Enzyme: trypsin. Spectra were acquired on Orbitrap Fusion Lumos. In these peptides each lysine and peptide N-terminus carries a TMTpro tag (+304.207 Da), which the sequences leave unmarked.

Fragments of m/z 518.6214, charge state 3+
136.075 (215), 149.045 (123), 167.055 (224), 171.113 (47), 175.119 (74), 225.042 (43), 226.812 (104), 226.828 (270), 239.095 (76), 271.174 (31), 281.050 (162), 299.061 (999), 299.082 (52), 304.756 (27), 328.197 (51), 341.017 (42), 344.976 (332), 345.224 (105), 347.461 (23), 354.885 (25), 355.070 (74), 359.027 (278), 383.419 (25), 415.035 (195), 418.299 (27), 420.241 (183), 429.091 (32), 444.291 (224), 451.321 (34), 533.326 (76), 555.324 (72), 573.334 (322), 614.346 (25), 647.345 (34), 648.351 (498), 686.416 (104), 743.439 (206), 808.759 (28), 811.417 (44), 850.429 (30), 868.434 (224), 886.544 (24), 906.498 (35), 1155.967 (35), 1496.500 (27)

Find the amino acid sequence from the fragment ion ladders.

With a charge of 3+, the precursor at m/z 518.6214 amounts to 1552.842 Da as a neutral molecule.

Beginning at water plus a proton (19.018), read the y ions from the C-terminus:
y1 175.119: +156.101 = R
y3 345.224: +170.105 = a gap consistent with A + V, or G + L/I
y4 444.291: +99.067 = V
y5 573.334: +129.043 = E
y6 686.416: +113.082 = L/I
y7 743.439: +57.023 = G
y8 906.498: +163.059 = Y
From the last y ion to the whole peptide (MH+): 647.35 = an open gap

Beginning at a proton (1.007), read the b ions from the N-terminus:
b1 420.241: +419.234 = D with the terminal +304.21
b2 533.326: +113.085 = L/I
b3 648.351: +115.025 = D
b4 811.417: +163.066 = Y
b5 868.434: +57.017 = G

Result: DLDYGLEV<170.105>R, incomplete where a mass is shown. Each L may be isoleucine.

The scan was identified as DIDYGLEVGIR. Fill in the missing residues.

170.105 Da is GI, whose residues add up to 170.106.
Whole peptide: calculated 1552.842 Da, measured 1552.842.

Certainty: confident, 99%
Marked peaks: 175.12 [y1 +R], 345.22 [y3 +GI], 444.29 [y4 +V], 573.33 [y5 +E], 686.42 [y6 +L], 743.44 [y7 +G], 906.50 [y8 +Y], 420.24 [b1 +D], 533.33 [b2 +I], 648.35 [b3 +D], 811.42 [b4 +Y], 868.43 [b5 +G], 271.17 [y2-NH3], 328.20 [y3-NH3], 555.32 [y5-H2O], 850.43 [b5-H2O], 171.11 [internal GL], 136.08 [immonium Y]